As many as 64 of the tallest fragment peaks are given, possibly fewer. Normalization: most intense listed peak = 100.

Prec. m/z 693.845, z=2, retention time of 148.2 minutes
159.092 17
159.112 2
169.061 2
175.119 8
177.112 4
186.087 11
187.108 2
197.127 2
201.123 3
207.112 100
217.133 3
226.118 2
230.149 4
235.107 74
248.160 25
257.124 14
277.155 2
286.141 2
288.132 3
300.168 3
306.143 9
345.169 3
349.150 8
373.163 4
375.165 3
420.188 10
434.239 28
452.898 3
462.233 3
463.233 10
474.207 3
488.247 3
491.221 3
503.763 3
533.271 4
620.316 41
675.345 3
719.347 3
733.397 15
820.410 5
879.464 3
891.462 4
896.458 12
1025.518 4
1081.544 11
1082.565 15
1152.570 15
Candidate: YAAGQYIWWTK
Assignment confidence: 99%
Modified residues: none
Chemical formula: C69H91N15O16
Matched intensity: 84%
Bond coverage: 7 of 10
Protein match: Membrane-bound lysozyme inhibitor of C-type lysozyme (mliC, Q9I574)
Residues: 93-103
Taxon: Pseudomonas aeruginosa
Measured neutral mass: 1385.675 Da
Residues the ladder does not order: Y1-A2, G4-Q5, T10-K11
Fragment matches: 248.160: y2, 434.239: y3, 620.316: y4, 733.397: y5, 896.458: y6, 1081.544: y8, 1152.570: y9, 235.107: b2, 306.143: b3, 491.221: b5, 230.149: y2-H2O, 503.763: y7-H2O 2+, 288.132: b3-H2O, 207.112: a2, 186.087: GQ internal, 257.124: AGQ internal, 277.155: YI internal, 300.168: IW internal, 345.169: WW-CO internal, 349.150: GQY internal, 373.163: WW internal, 420.188: AGQY internal, 462.233: GQYI internal, 463.233: YIW internal, 159.092: immonium W

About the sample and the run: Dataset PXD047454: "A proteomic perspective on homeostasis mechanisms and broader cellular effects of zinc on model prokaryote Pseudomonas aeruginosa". The sample derives from Pseudomonas aeruginosa PAO1. Sample conditions: material: cells; medium: M9 minimal medium; time: 16 h (mid-log phase). Enzyme used for proteolysis: trypsin. Instrument = Q Exactive.